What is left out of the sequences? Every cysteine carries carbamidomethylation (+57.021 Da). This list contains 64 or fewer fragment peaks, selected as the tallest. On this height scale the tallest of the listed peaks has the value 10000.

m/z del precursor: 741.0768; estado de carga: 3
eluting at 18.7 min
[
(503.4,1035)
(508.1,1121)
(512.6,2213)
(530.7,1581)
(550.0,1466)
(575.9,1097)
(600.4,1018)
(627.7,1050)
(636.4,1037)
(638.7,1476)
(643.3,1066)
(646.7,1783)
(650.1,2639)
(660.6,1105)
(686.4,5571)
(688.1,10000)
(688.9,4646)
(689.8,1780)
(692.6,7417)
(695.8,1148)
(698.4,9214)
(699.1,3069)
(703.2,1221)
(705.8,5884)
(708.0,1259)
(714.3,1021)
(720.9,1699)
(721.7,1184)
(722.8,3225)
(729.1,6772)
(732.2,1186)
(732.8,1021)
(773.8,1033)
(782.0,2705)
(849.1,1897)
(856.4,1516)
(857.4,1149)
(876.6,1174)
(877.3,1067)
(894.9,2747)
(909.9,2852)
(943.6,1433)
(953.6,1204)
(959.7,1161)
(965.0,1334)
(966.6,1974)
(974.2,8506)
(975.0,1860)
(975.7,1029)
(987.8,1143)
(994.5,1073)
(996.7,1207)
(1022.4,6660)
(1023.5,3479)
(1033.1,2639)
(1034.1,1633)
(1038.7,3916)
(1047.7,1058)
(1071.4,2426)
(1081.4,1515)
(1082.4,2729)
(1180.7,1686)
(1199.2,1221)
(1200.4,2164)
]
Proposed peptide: RPAVVYIGSAGKPHERVEQK
Probability correct: 95%
Competing matches: none close
Calculated mass: 2220.2127 Da
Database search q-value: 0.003
Taxon: Homo sapiens
Precursor neutral mass: 2220.209 Da
Residues whose order the peaks leave open: P2-Y6, I7-G8, A10-G11, P13-E15, R16-E18
Interpreted peaks:
575.9  y(9)++
600.4  b(12)++
686.4  b(6)
692.6  b(19)+++
782.0  b(15)++
856.4  b(8)
943.6  b(9)
974.2  b(18)++
1022.4  y(8)
1023.5  y(8) 13C
1033.1  y(19)++

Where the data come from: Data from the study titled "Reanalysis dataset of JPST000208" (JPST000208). Sample species: Homo sapiens. Experimental condition: material: cultured cells; health: colorectal cancer; mixed cell lines: SW480 (non-metastatic) and SW620 (metastatic). Cleavage enzyme: trypsin. These spectra were measured on LTQ Orbitrap Velos. Low-resolution MS/MS; allow 0.5 m/z on fragment masses.